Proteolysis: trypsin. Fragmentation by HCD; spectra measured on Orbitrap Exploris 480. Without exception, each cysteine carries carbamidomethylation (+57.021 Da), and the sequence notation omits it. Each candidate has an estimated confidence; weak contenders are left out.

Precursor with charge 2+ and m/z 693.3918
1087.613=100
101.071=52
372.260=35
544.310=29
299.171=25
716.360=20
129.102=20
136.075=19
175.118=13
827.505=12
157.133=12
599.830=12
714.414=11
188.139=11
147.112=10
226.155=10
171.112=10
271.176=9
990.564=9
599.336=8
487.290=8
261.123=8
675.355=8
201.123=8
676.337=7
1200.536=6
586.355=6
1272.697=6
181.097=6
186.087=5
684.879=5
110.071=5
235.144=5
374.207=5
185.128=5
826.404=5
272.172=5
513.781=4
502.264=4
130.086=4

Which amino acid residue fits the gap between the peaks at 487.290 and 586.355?
The interval measures 99.065 and matches valine (V), residue mass 99.068.

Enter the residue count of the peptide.
Its length is 12 residues.

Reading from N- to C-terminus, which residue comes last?
Residue: lysine (K).

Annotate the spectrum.
y_1 +K 147.112; y_3 +PK 372.260; y_4 +D 487.290; y_5 +V 586.355; y_6 +Q 714.414; y_7 +I 827.505; y_8 +Y 990.564; y_9 +P 1087.613; y_9 2+ 544.310; y_11 +GQ 1272.697; b_2 +IG 171.112; b_3 +Q 299.171; y_1-H2O 129.102; y_1-NH3 130.086; y_10-H2O 2+ 599.336; y_10-NH3 2+ 599.830; a_3 271.176; prec-NH3 2+ 684.879; GQ internal 186.087; PK internal 226.155; PY internal 261.123; PYI internal 374.207; QPYI internal 502.264; PYIQVD internal 716.360; Imm-Q 101.071; Imm-Y 136.075

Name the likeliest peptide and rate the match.
IGQPYIQVDPKK
Match confidence: 0.99